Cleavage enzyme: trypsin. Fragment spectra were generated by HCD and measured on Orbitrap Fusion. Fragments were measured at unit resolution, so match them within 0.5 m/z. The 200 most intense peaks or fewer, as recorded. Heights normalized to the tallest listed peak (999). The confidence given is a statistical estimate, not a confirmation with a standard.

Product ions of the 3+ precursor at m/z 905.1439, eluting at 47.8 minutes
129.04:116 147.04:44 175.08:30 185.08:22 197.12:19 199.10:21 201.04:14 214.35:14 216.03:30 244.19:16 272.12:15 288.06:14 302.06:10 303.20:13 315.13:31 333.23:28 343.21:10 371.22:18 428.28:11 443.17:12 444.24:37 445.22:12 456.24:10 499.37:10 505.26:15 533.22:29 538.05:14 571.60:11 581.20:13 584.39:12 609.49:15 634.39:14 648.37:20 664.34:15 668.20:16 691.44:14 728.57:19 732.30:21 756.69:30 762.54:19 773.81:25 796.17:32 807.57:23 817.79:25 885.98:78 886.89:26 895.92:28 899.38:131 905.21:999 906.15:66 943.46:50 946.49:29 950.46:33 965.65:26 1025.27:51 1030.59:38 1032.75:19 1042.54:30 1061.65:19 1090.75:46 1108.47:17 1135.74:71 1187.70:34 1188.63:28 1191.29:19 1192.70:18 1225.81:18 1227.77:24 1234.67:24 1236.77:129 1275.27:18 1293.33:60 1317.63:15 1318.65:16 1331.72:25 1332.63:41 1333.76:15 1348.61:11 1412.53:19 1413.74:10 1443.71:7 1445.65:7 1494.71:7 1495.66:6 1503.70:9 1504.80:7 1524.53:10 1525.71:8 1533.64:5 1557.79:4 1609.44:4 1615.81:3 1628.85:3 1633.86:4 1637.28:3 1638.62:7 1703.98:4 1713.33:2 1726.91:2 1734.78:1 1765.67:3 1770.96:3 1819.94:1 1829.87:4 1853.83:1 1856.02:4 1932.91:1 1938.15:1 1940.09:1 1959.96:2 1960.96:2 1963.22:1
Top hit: KISN(+0.98)GEGVERVFQTHSPVVDSISVK - strong, 90%
Modified residues: deamidation on N4
Molecular formula: C118H193N33O40
Calculated mass: 2712.4083 Da
Share of listed intensity explained: 34%
Backbone bonds with an ion: 14 of 24
Observed mass: 2712.410 Da
Ion assignments: 129.04 [y1-H2O], 147.04 [y1], 315.13 [y3-H2O], 333.23 [y3], 428.28 [y4-H2O], 444.24 [b4], 445.22 [b4+i], 533.22 [y5], 584.39 [y11^2], 648.37 [y6], 773.81 [b14^2], 885.98 [b16^2], 899.38 [parent-H2O^3], 943.46 [y9], 1030.59 [y10], 1042.54 [y19^2], 1090.75 [b20^2], 1135.74 [y21^2], 1191.29 [b22^2], 1227.77 [y23-H2O^2], 1234.67 [b23^2], 1236.77 [y23^2], 1275.27 [b24-H2O^2], 1293.33 [y24^2], 1317.63 [b12], 1318.65 [b12+i], 1445.65 [b13], 1770.96 [b16]